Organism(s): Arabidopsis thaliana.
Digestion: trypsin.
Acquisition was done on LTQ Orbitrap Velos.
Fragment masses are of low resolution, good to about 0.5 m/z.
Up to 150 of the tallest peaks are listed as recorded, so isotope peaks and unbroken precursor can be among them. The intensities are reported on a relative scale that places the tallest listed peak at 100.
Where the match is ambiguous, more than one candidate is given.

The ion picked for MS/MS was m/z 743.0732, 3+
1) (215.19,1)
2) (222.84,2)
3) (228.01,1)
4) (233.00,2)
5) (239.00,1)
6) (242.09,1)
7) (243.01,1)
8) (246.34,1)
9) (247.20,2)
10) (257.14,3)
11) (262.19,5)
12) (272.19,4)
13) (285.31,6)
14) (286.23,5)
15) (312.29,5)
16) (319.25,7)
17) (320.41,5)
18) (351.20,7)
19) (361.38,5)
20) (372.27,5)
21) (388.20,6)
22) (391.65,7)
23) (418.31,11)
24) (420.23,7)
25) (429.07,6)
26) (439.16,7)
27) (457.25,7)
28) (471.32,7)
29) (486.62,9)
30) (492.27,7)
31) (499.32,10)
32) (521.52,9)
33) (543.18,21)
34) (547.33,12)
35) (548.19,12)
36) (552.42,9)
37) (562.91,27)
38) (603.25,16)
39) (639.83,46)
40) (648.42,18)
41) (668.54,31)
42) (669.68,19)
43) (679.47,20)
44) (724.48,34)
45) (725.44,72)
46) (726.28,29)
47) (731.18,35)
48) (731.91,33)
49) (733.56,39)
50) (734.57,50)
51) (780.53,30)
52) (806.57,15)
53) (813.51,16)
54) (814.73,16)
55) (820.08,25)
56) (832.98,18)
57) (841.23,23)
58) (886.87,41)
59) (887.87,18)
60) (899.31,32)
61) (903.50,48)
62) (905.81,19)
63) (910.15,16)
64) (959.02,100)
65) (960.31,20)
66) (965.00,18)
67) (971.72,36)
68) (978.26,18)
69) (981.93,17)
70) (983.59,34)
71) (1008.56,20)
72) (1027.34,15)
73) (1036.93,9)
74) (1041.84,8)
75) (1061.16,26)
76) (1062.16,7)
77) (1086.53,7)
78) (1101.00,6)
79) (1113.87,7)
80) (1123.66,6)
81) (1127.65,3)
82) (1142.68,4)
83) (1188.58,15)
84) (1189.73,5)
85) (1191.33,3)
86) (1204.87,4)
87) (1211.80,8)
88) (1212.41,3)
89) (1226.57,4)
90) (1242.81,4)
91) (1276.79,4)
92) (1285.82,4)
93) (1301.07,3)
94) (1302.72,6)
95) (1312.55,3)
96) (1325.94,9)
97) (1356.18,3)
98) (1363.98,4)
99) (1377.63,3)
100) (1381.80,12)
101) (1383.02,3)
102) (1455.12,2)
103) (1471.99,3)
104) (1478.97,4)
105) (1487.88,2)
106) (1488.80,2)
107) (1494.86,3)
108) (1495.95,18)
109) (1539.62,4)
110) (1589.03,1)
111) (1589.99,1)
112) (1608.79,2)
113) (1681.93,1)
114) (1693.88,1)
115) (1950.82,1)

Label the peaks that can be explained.
y2 +SR: 262.19
y3 +G: 319.25
y4 +V: 418.31
y5 +E: 547.33
y6 +W: 733.56
y8 +GL: 903.50
y11 +GDI: 1188.58
y15++: 780.53
y17++ +LV: 886.87
b6: 668.54
b7 +G: 725.44
b12: 1211.80
b14 +IG: 1381.80
b15 +L: 1494.86
b16++ +W: 841.23
b17++ +E: 905.81
b19++ +VG: 983.59
b20++ +S: 1027.34
b5-NH3: 552.42
b7 isotope: 726.28
y11 isotope: 1189.73

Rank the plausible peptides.
- QTLLLVGTNVGDIGLWEVGSR: 99%

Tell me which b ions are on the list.
b6, b7, b12, b14, b15, b16, b17, b19 and b20.